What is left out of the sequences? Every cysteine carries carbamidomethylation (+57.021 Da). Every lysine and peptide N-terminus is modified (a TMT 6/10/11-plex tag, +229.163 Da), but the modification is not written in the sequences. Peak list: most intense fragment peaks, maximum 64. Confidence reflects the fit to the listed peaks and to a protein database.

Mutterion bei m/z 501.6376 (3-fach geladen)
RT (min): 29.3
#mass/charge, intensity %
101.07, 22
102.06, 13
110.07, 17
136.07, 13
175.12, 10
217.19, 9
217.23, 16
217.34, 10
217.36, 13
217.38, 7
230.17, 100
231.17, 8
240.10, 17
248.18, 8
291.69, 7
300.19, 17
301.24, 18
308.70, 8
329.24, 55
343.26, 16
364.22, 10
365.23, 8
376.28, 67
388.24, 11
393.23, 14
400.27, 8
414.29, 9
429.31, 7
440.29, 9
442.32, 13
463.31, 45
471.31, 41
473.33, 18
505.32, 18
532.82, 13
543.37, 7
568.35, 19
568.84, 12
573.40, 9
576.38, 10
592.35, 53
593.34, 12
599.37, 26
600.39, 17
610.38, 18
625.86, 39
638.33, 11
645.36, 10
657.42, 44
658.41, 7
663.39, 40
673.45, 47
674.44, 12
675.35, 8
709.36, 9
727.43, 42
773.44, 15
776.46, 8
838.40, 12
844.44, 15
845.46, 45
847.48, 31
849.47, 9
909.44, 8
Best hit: LQQQLASEK
Conf.: 99%
Intensity explained: 35%; Cleavages seen: 8 of 8; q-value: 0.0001; Source protein: Huntingtin-associated protein 1 (Hap1, P54256); Protein positions: 362-370; Protein's organism: Rattus norvegicus; Neutral mass: 1501.891 Da; Residues the ladder does not order: none
Identified fragments:
101.07 imm Q
102.06 imm E
230.17 cleaved tag
343.26 b(1)
376.28 y(1)
471.31 b(2)
505.32 y(2)
592.35 y(3)
599.37 b(3)
663.39 y(4)
727.43 b(4)

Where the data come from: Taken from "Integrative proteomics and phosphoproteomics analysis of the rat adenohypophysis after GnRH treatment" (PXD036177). Sample: Rattus norvegicus. Protease for the digest: trypsin. Peptides were fragmented with HCD and the spectra were recorded on Q Exactive HF.